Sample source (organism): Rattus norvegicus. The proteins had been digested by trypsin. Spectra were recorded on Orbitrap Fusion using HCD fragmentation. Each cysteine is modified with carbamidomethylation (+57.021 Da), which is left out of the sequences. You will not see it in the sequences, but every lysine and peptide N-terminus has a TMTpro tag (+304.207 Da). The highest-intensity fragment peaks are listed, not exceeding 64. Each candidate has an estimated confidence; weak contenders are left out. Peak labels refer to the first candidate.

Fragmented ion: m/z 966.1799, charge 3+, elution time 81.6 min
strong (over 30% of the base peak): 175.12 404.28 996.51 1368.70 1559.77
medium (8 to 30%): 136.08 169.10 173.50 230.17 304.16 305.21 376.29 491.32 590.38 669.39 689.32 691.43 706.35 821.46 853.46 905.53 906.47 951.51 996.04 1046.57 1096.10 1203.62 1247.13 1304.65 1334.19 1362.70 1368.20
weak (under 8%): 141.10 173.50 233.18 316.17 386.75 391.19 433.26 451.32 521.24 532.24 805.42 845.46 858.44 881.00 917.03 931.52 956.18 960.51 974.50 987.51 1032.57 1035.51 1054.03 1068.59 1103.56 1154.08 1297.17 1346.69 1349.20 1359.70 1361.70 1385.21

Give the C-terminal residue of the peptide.
R (arginine).

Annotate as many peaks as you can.
| m/z | ion |
|---|---|
| 175.12 | y(1) +R |
| 304.16 | y(2) +E |
| 391.19 | y(3) +S |
| 706.35 | y(6) +PAF |
| 805.42 | y(7) +V |
| 906.47 | y(8) +T |
| 1035.51 | y(9) +E |
| 1304.65 | y(12) +PAT |
| 1559.77 | y(15) +PAS |
| 858.44 | y(16)++ +R |
| 996.51 | y(18)++ +YI |
| 1054.03 | y(19)++ +D |
| 1103.56 | y(20)++ +V |
| 1154.08 | y(21)++ +T |
| 1203.62 | y(22)++ +V |
| 1247.13 | y(23)++ +S |
| 404.28 | b(1) +V |
| 491.32 | b(2) +S |
| 590.38 | b(3) +V |
| 691.43 | b(4) +T |
| 905.53 | b(6) +VD |
| 1068.59 | b(7) +Y |
| 669.39 | b(9)++ +IR |
| 881.00 | b(14)++ |
| 931.52 | b(15)++ +T |
| 996.04 | b(16)++ +E |
| 1046.57 | b(17)++ +T |
| 1096.10 | b(18)++ +V |
| 1361.70 | b(23)++ |
| 521.24 | y(4)-NH3 |
| 689.32 | y(6)-NH3 |
| 987.51 | y(18)-H2O++ |
| 376.29 | a(1) |
| 960.51 | precursor-NH3+++ |
| 141.10 | int PA-CO |
| 169.10 | int PA |
| 316.17 | int PAF |
| 433.26 | int YIR |
| 532.24 | int PAFSE |
| 136.08 | Imm-Y |
| 305.21 | intact tag |

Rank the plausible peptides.
VSVTVDYIRPASPATETVPAFSER
Conf.: 99%

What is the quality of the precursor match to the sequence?
The computed m/z is 966.1840; the error is therefore -4.3 ppm.

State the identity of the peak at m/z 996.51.
m/z 996.51: y(18)++, the last 18 residues (YIRPASPATETVPAFSER), charge 2+.

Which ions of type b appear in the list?
b1, b2, b3, b4, b6, b7, b9, b14, b15, b16, b17, b18 and b23.

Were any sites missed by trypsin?
None present.